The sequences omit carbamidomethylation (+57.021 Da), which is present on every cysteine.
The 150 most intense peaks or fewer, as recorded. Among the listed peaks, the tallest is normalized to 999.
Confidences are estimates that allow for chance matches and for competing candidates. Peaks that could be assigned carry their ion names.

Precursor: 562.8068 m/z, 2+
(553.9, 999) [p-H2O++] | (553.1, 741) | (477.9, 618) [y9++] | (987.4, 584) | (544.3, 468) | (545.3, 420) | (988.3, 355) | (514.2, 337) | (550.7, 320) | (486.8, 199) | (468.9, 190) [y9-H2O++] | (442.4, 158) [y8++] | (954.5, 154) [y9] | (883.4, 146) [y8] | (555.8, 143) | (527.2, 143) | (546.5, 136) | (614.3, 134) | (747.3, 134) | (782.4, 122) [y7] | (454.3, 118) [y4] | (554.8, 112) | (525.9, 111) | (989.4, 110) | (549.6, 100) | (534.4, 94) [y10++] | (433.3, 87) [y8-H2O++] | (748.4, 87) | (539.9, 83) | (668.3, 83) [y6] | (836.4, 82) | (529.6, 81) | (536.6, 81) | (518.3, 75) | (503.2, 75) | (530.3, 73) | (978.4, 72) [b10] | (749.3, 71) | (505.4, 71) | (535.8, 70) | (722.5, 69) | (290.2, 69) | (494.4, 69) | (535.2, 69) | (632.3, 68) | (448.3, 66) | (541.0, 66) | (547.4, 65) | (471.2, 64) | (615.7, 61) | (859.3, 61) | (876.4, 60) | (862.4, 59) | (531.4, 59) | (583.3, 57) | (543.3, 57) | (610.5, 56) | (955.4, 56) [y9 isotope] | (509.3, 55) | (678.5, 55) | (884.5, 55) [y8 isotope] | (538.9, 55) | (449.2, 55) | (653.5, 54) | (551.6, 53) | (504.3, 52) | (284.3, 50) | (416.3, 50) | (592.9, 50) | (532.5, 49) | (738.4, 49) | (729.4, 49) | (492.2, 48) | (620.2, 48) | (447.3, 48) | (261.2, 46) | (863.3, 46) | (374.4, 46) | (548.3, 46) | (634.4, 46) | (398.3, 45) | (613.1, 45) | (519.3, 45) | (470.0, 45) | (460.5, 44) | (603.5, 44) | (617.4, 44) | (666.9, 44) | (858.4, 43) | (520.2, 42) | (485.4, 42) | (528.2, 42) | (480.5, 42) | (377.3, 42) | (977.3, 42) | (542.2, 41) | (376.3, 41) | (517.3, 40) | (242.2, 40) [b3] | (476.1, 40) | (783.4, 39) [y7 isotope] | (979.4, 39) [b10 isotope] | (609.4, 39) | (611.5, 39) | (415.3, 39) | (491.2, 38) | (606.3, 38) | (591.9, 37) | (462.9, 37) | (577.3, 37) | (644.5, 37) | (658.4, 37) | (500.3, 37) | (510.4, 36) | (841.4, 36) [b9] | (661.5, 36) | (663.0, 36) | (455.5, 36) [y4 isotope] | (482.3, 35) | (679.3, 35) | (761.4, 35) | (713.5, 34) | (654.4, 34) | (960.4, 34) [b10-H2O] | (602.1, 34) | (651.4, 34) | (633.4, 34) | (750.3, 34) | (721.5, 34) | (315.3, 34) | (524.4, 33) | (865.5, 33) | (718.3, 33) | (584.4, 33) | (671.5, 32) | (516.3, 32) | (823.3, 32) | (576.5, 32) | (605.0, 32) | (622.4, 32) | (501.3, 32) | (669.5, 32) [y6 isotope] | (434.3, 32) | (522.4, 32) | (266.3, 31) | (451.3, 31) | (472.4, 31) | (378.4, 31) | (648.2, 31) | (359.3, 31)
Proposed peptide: GIATNDVGIHK
ID confidence: confident, 99%
Alternative assignments: none
PTMs: none
Elemental formula: C48H81N15O16
Calculated mass: 1123.5986 Da
Cleavages seen: 8 of 10
Order not shown by the fragments: D6-V7, G8-I9

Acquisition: The biological source of the sample is Magallana gigas. Experimental condition: material: gill mitochondria; extract: phosphoprotein-enriched mitochondrial proteins. Protein digestion was performed with trypsin. Expect fragment mass errors of up to 0.5 m/z.